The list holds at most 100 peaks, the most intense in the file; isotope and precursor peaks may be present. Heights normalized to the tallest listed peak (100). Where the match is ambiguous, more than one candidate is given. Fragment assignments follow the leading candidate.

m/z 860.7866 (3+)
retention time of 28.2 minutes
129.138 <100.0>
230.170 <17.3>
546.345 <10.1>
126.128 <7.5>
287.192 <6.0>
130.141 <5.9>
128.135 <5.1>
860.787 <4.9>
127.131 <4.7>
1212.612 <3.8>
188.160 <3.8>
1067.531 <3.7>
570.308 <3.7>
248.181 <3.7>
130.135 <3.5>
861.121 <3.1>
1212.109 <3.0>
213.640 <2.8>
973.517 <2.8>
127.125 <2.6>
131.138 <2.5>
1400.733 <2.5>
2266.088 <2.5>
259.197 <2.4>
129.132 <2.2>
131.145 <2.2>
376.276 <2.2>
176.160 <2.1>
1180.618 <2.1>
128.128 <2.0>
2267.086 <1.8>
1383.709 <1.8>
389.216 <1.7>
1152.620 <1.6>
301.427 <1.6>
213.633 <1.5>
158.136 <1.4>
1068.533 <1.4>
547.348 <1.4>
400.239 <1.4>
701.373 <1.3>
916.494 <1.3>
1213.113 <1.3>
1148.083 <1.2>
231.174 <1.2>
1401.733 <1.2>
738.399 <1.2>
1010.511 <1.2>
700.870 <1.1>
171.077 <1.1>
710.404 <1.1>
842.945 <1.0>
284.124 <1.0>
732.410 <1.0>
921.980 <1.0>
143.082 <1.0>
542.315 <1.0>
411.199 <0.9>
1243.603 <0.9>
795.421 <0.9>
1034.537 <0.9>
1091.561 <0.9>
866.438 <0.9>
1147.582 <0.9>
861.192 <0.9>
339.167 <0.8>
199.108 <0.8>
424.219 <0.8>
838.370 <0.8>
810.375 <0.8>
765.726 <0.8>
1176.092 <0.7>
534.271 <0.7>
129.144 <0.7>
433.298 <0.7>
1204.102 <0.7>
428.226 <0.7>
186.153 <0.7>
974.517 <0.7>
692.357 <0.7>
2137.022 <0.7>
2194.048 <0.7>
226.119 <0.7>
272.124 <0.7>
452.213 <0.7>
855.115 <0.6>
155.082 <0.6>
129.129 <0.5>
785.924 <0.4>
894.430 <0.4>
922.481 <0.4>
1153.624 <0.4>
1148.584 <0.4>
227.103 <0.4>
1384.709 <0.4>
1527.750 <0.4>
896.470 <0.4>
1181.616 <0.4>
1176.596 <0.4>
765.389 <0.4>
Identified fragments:
* 129.14 = reporter ion
* 230.17 = whole tag
* 546.35 = y(3)
* 126.13 = reporter ion
* 287.19 = b(1)
* 130.14 = reporter ion
* 128.14 = reporter ion
* 860.79 = prec+++
* 127.13 = reporter ion
* 1067.53 = b(10)
* 570.31 = b(4)
* 130.14 = reporter ion
* 861.12 = prec+++ 13C
* 973.52 = y(8)
* 127.13 = reporter ion
* 131.14 = reporter ion
* 1400.73 = y(12)
* 259.20 = a(1)
* 129.13 = reporter ion
* 131.15 = reporter ion
* 376.28 = y(1)
* 1180.62 = b(11)
* 128.13 = reporter ion
* 1383.71 = y(12)-NH3
* 1152.62 = a(11)
* 1068.53 = b(10) 13C
* 547.35 = y(3) 13C
* 400.24 = b(2)
* 701.37 = y(12)++ 13C
* 916.49 = y(7)
* 1148.08 = y(22)++ 13C
* 231.17 = whole tag 13C
* 1401.73 = y(12) 13C
* 738.40 = b(6)
* 1010.51 = b(9)
* 700.87 = y(12)++
* 171.08 = internal P(+15.99)G
* 710.40 = a(6)
* 842.95 = y(15)++
* 284.12 = internal P(+15.99)P(+15.99)G
* 732.41 = y(5)
* 921.98 = y(17)++
* 143.08 = internal P(+15.99)G-CO
* 542.32 = a(4)
* 795.42 = b(7)
* 1034.54 = y(20)++
* 1147.58 = y(22)++
* 339.17 = internal P(+15.99)GPA
* 199.11 = internal P(+15.99)P(+15.99)-CO
* 765.73 = y(22)+++ 13C
* 129.14 = reporter ion
* 433.30 = y(2)
* 428.23 = internal P(+15.99)GTR
* 974.52 = y(8) 13C
* 692.36 = y(12)-NH3++
* 226.12 = internal GPA
* 272.12 = internal P(+15.99)GT
* 452.21 = internal P(+15.99)P(+15.99)GPA
* 855.12 = prec-NH3+++
* 155.08 = internal GP
* 129.13 = reporter ion
* 785.92 = y(14)++
* 922.48 = y(17)++ 13C
* 1153.62 = a(11) 13C
* 1148.58 = y(22)++ 13C2
* 227.10 = internal P(+15.99)P(+15.99)
* 1384.71 = y(12)-NH3 13C
* 896.47 = b(8)
* 1181.62 = b(11) 13C
* 765.39 = y(22)+++
Leading candidate: (+229.16)-GP(+15.99)P(+15.99)GPAGTNGIP(+15.99)GTRGPSGEP(+15.99)GK(+229.16), probability 75%

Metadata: The sample analysed here came from Mus musculus. Experimental condition: run type: fraction series; material: hippocampus; time: 12 months of age; extract: RIPA-insoluble fraction (8 M urea, 2% SDS); tmt mix: wild type and N40K transgenic; fraction: 36. The enzyme used for digestion was trypsin. The peptide ions were fragmented by HCD; the mass spectrometer was Q Exactive HF.